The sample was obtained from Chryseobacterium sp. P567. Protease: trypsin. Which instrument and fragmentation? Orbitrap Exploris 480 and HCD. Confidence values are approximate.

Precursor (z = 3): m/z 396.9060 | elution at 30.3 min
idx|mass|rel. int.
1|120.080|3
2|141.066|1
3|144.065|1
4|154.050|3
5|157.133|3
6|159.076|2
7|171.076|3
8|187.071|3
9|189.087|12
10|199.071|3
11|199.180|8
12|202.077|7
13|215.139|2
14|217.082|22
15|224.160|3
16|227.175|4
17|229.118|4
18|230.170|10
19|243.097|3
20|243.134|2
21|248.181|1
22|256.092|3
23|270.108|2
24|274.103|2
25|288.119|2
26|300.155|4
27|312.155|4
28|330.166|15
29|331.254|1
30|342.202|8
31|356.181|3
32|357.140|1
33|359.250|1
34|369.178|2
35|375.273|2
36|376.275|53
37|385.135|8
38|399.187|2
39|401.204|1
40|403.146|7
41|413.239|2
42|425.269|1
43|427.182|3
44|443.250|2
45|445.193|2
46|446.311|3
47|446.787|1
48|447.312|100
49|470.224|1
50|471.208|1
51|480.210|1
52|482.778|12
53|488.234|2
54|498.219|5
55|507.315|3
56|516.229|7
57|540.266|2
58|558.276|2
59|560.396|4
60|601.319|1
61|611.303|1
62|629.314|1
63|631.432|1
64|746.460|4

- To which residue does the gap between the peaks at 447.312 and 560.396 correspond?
  Between the peaks lies a gap of 113.084, matching leucine or isoleucine (L/I), for which the residue mass is 113.084.

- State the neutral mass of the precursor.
  The calculation (m/z − 1.00728) × 3 returns 1187.696 Da.

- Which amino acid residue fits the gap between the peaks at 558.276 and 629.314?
  Measured gap 71.038 versus residue mass 71.037: a match to alanine (A).

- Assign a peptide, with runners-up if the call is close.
  SELIDAIAK(+229.16) (99%)

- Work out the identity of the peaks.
  159.076 -> internal-DA-CO, 187.071 -> internal-DA, 189.087 -> a(2), 199.071 -> b(2)-H2O, 199.180 -> internal-LI-CO, 215.139 -> internal-EL-CO, 217.082 -> b(2), 224.160 -> y(2)++, 227.175 -> internal-LI, 229.118 -> internal-ID, 230.170 -> whole tag, 243.134 -> internal-EL, 300.155 -> internal-IDA, 312.155 -> b(3)-H2O, 330.166 -> b(3), 342.202 -> internal-LID, 359.250 -> y(1)-NH3, 376.275 -> y(1), 413.239 -> internal-LIDA, 443.250 -> b(4), 447.312 -> y(2), 540.266 -> b(5)-H2O, 558.276 -> b(5), 560.396 -> y(3), 601.319 -> a(6), 611.303 -> b(6)-H2O, 629.314 -> b(6), 631.432 -> y(4), 746.460 -> y(5)

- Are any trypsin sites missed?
  None.

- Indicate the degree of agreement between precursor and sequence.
  The calculated m/z equals 396.9061; accordingly, the error equals -0.2 ppm.